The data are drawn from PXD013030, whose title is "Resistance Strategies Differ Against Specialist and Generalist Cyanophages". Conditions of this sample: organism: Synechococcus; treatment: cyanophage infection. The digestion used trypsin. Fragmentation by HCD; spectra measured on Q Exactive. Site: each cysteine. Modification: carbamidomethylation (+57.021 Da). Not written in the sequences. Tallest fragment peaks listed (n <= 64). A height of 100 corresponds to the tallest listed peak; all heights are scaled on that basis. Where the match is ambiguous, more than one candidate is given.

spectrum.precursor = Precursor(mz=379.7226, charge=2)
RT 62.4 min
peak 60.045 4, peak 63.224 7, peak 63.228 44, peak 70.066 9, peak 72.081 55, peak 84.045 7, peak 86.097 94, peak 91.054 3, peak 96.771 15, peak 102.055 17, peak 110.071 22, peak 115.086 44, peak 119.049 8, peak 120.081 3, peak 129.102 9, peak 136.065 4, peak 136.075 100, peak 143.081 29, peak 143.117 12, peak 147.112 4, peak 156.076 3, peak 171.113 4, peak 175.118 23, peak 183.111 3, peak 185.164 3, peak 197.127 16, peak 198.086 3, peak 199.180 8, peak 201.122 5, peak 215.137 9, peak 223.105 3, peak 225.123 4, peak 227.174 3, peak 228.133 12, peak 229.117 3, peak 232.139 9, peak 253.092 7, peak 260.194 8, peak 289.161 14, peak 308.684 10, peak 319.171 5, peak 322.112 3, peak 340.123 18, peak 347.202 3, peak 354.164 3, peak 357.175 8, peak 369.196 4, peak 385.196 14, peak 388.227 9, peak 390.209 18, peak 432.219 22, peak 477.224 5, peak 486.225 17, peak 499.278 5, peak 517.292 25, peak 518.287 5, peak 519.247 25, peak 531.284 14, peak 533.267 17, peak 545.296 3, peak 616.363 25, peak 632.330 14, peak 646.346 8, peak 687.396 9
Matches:
* AAVEQLK, toss-up, 50%
* AAVEQIK, toss-up, 50%
Leucine and isoleucine cannot be told apart here.
Neutral mass: 757.431 Da
Assigned peaks (first sequence):
  86.097 imm(L/I)
  72.081 imm(V)
  115.086 a2
  143.081 b2
  616.363 y5
  517.292 y4
  102.055 imm(E)
  308.684 y5^2+
  687.396 y6
  129.102 y1-18
  260.194 y2
  357.175 internal-VEQ
  84.045 imm(E-18)
  499.278 y4-18
  147.112 y1
Looks chimeric with: YSDHIEAGSR (3+, m/z 378.84): y1 175.118, y3 319.171, y4 390.209, y5 519.247, y6 632.330